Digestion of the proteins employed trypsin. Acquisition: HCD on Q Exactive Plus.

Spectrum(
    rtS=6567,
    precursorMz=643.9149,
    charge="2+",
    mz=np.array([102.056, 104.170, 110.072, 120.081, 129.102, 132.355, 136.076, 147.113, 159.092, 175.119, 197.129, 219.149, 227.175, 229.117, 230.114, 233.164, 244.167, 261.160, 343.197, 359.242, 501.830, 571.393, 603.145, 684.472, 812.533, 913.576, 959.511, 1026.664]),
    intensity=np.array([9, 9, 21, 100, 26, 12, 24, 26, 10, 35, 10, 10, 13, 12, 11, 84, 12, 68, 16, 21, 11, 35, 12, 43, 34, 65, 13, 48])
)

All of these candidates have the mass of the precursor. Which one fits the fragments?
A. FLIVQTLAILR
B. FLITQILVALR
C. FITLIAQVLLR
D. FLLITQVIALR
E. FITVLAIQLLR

FLITQILVALR, candidate B. b and y ions matched: 4 for A, 8 for B, 4 for C, 6 for D and 3 for E.

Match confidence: very strong, 99%
Identified fragments:
120.081,imm. F
233.164,a2
261.160,b2
913.576,y8
1026.664,y9
684.472,y6
175.119,y1
571.393,y5
812.533,y7
359.242,y3
343.197,int(ITQ)
227.175,int(LI)
230.114,int(TQ)